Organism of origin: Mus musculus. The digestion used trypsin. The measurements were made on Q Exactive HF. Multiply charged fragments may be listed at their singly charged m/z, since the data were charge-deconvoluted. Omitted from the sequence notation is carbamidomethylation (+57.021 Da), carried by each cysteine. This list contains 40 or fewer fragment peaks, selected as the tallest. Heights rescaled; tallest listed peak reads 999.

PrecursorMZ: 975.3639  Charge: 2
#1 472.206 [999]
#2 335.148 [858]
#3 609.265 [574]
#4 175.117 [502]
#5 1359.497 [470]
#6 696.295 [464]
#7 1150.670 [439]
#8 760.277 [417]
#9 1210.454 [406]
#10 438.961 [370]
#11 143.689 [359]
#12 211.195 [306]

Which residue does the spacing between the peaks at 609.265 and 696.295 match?
Observed 87.030, residue mass 87.032, matched to serine (S).

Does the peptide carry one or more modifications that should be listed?
No modifications to list.

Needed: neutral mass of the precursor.
Neutral mass: 1948.713 Da; formula: (m/z − 1.00728) × 2.

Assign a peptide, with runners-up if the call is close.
{"TSNQCNQCTCSHHCR": "99%"}

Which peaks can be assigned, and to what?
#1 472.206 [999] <y(3)>
#2 335.148 [858] <y(2)>
#3 609.265 [574] <y(4)>
#4 175.117 [502] <y(1)>
#5 1359.497 [470] <y(10)>
#6 696.295 [464] <y(5)>
#7 1150.670 [439] <?>
#8 760.277 [417] <y(11)(2+)>
#9 1210.454 [406] <?>
#10 438.961 [370] <?>
#11 143.689 [359] <?>
#12 211.195 [306] <?>

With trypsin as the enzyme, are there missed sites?
None were missed.

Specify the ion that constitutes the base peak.
Peak at m/z 472.206, assigned y(3): the last 3 residues (HCR), charge 1+.